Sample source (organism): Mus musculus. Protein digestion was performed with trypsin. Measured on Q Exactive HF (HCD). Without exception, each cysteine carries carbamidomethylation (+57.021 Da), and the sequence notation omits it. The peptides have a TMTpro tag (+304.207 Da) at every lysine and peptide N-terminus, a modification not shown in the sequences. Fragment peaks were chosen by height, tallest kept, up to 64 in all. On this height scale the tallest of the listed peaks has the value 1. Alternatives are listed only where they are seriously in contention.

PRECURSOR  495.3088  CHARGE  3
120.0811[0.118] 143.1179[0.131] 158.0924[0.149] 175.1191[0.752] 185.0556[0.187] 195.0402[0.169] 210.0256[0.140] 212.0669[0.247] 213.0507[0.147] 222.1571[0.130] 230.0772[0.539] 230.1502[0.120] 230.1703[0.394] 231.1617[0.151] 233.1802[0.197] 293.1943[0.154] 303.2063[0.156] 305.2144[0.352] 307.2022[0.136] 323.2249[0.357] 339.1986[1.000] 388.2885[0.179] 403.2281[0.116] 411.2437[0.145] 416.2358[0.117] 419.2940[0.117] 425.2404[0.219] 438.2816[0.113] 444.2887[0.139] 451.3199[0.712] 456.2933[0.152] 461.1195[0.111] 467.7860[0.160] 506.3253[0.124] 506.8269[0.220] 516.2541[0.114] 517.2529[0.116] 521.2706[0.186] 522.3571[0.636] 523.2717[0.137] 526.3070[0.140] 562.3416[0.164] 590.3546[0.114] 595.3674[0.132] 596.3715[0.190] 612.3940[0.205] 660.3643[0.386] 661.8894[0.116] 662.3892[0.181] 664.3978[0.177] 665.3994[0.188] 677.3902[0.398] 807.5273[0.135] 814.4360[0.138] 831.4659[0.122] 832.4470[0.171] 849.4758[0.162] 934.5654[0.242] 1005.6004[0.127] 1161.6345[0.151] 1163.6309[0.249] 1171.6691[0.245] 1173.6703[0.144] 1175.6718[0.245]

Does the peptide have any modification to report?
None.

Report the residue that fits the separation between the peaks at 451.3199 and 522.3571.
Taking the difference yields 71.0372, in agreement with alanine (A), residue mass 71.0371.

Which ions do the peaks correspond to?
| m/z | ion |
|---|---|
| 451.32 | y1 +K |
| 522.36 | y2 +A |
| 807.53 | y5 +ATI |
| 231.16 | b1(2+) +R |
| 677.39 | b3 +TD |
| 339.20 | b3(2+) |
| 849.48 | b5 +AT |
| 425.24 | b5(2+) |
| 660.36 | b3-NH3 |
| 831.47 | b5-H2O |
| 832.45 | b5-NH3 |
| 416.24 | b5-H2O(2+) |
| 305.21 | whole tag |

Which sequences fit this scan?
RTDATIAK - 0.95

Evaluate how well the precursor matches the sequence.
The calculated m/z equals 495.3078; accordingly, the error equals +2.1 ppm.

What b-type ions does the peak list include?
b1, b3 and b5.

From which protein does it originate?
Histone-lysine N-methyltransferase 2A (Kmt2a, P55200), residues 364 to 371.

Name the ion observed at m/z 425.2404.
Assignment for m/z 425.2404: b5(2+), i.e. the first 5 residues (RTDAT), charge 2+.